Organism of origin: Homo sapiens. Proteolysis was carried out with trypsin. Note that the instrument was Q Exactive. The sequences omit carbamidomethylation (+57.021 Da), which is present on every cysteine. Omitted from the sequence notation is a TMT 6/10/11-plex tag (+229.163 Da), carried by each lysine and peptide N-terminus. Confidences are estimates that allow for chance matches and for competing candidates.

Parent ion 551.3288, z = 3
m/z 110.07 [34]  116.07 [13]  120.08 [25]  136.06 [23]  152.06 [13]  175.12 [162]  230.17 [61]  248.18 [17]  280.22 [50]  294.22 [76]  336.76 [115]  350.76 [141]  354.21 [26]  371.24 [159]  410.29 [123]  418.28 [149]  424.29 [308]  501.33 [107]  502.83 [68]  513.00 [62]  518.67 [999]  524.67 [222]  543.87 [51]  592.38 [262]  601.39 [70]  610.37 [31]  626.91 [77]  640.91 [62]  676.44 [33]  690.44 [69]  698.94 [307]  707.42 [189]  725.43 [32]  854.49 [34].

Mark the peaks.
y1 +R = 175.12, y3 +PV = 371.24, b1^2 +K = 294.22, b2^2 +I = 350.76, b3^2 +F = 424.29, b5^2 +PG = 501.33, y3-NH3 = 354.21, y6-H3PO4 = 610.37, y7-H3PO4 = 707.42, y8-H3PO4 = 854.49, b7-H3PO4^2 = 592.38, b8-H3PO4^2 = 640.91, b9-H3PO4^2 = 690.44, precursor-H3PO4^3 = 518.67, F immonium = 120.08, whole tag = 230.17

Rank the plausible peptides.
- KIFPGLS(+79.97)PVR | 0.99